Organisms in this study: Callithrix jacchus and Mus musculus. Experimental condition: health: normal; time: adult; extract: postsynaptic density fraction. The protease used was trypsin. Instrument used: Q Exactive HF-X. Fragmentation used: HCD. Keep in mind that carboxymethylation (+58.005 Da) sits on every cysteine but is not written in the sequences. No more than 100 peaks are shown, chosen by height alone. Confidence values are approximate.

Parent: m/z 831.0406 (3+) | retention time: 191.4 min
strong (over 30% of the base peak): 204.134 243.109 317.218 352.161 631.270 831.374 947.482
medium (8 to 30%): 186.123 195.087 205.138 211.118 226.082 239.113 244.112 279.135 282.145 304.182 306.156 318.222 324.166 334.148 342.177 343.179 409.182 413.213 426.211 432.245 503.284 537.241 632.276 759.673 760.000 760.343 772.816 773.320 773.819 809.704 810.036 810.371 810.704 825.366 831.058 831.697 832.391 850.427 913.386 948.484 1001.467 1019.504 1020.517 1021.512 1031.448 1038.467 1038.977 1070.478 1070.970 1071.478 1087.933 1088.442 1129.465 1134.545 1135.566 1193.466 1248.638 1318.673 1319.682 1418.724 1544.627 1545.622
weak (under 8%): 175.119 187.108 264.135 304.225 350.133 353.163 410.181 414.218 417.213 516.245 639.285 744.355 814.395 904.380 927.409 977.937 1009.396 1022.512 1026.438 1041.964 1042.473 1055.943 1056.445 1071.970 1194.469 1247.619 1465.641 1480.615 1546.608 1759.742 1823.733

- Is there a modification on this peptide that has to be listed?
  Yes: acetylation on the N-terminus and oxidation on M11.

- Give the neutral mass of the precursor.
  The calculation (m/z − 1.00728) × 3 returns 2490.100 Da.

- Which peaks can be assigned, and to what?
  y2 +GK at 204.134 | y3 +L at 317.218 | y4 +D at 432.245 | y5 +A at 503.284 | y8 +PSY at 850.427 | y9 +P at 947.482 | y16 2+ at 927.409 | y17 2+ +T at 977.937 | y18 2+ +Q at 1041.964 | y19 2+ +G at 1070.478 | y20 3+ +H at 759.673 | b3 +(+42.01)-ATH at 352.161 | b4 +G at 409.182 | b5 +Q at 537.241 | b9 at 1026.438 | b13 at 1544.627 | b13 2+ at 772.816 | b16 2+ +PPS at 913.386 | y2-H2O at 186.123 | b3-H2O at 334.148 | b16-H2O 2+ at 904.380 | a2 at 187.108 | a3 at 324.166 | precursor-CH4SO 3+ at 809.704 | precursor-NH3 3+ at 825.366 | internal-HG at 195.087 | internal-TH-CO at 211.118 | internal-TH at 239.113 | internal-PPS-H2O at 264.135 | internal-PPS at 282.145 | internal-YAD at 350.133 | internal-PPSYA at 516.245 | internal-PPSYAD at 631.270 | y2 M+1 at 205.138 | y3 M+1 at 318.222 | b3 M+1 at 353.163 | internal-PPSYAD M+1 at 632.276 | b13 2+ M+1 at 773.320 | b13 2+ M+2 at 773.819 | precursor-CH4SO 3+ M+1 at 810.036 | precursor-CH4SO 3+ M+2 at 810.371 | precursor-CH4SO 3+ M+3 at 810.704 | y9 M+1 at 948.484 | y18 2+ M+1 at 1042.473 | b13 M+1 at 1545.622

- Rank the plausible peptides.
  (+42.01)-ATHGQTCARPM(+15.99)CIPPSYADLGK
Assignment confidence: 0.99
Could also be: none